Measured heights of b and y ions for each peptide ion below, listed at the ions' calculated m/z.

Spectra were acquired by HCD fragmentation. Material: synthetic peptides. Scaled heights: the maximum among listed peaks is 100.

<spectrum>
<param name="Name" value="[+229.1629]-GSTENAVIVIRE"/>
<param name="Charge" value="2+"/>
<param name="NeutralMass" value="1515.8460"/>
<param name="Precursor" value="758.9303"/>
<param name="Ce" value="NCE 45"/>
<x>789.394 718.357 888.462 604.314 304.162 475.271 287.192 374.224 1001.547 913.547 417.246 1230.669 516.314 629.398 799.504 728.466 1042.589 148.060 1100.615 685.404 1143.637</x>
<intensity>100 69 56 38 19 19 18 16 13 11 10 10 9 7 7 4 3 2 2 1 1</intensity>
<ann>"b6" "b5" "b7" "b4" "y2" "b3" "b1" "b2" "b8" "y8" "y3" "y11" "y4" "y5" "y7" "y6" "y9" "y1" "b9" "b11(2+)" "y10"</ann>
</spectrum>

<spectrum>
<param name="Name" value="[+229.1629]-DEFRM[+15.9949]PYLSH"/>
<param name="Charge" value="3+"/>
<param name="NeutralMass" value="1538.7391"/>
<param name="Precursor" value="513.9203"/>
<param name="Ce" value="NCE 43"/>
<x>156.077 474.240 389.208 243.109 345.197 621.308 462.726 356.193 777.409 519.256 616.309</x>
<intensity>100 37 33 23 22 18 7 4 3 2 2</intensity>
<ann>"y1" "b2" "b4(2+)" "y2" "b1" "b3" "b5(2+)" "y3" "b4" "y4" "y5"</ann>
</spectrum>

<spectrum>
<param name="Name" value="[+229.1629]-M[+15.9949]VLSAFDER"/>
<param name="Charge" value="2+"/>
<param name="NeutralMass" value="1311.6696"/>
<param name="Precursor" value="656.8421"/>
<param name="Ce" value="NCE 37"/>
<x>304.162 175.119 936.479 837.410 724.326 1009.523 377.206 476.274 589.358 637.294 747.427 676.390 894.496 419.188 566.257</x>
<intensity>100 29 13 8 6 6 5 4 4 4 4 3 2 1 1</intensity>
<ann>"y2" "y1" "y8" "y7" "y6" "b7" "b1" "b2" "b3" "y5" "b5" "b4" "b6" "y3" "y4"</ann>
</spectrum>

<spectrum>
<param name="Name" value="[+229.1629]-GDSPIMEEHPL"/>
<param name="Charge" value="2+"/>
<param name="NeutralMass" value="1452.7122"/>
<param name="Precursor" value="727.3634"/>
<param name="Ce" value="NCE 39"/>
<x>229.155 699.387 1088.513 959.471 830.428 402.219 489.251 613.290 366.214 1225.572 287.192 586.303 495.256 661.816 434.715 755.339</x>
<intensity>100 86 76 58 42 41 35 14 9 6 4 4 2 2 1 1</intensity>
<ann>"y2" "b5" "b8" "b7" "b6" "b2" "b3" "b9(2+)" "y3" "b9" "b1" "b4" "y4" "b10(2+)" "y7(2+)" "y6"</ann>
</spectrum>

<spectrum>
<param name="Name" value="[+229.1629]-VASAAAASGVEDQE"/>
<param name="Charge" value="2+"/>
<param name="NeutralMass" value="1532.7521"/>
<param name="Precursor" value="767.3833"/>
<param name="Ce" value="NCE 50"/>
<x>629.382 558.345 487.308 700.419 329.239 400.276 771.456 148.060 858.488 915.510 276.119</x>
<intensity>100 77 48 45 43 34 10 6 4 3 1</intensity>
<ann>"b5" "b4" "b3" "b6" "b1" "b2" "b7" "y1" "b8" "b9" "y2"</ann>
</spectrum>

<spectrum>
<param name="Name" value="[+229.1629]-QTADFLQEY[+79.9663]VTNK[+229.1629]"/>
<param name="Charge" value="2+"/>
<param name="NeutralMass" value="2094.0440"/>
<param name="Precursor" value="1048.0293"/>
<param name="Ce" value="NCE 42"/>
<x>645.341 358.229 376.276 792.409 459.276 591.366 490.319 905.493 530.314 690.435 1033.552 1162.594 933.464 1062.507</x>
<intensity>100 63 50 42 27 26 21 17 15 12 9 8 4 4</intensity>
<ann>"b4" "b1" "y1" "b5" "b2" "y3" "y2" "b6" "b3" "y4" "b7" "b8" "y5" "y6"</ann>
</spectrum>

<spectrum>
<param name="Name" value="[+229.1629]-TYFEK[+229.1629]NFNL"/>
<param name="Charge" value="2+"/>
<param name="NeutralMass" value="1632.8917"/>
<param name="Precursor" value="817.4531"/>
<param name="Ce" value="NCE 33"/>
<x>751.906 694.884 621.350 331.218 770.392 564.329 864.514 494.281 1303.688 1140.625 641.350 993.557 246.145 1127.650 1241.693</x>
<intensity>100 54 48 42 28 27 26 25 19 17 14 11 4 3 3</intensity>
<ann>"b8(2+)" "b7(2+)" "b6(2+)" "b1" "b4" "b5(2+)" "y5" "b2" "y8" "y7" "b3" "y6" "y2" "b5" "b6"</ann>
</spectrum>

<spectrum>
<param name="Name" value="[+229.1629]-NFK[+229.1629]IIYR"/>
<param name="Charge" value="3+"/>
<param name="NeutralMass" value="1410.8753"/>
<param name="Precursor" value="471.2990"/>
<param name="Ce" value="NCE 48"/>
<x>175.119 424.773 344.213 491.282 338.182 481.315 451.266 619.389 564.350 461.308 537.857 534.842 848.539</x>
<intensity>100 77 67 20 18 14 12 11 10 2 2 1 1</intensity>
<ann>"y1" "b3(2+)" "b1" "b2" "y2" "b4(2+)" "y3" "b6(2+)" "y4" "y5(2+)" "b5(2+)" "y6(2+)" "b3"</ann>
</spectrum>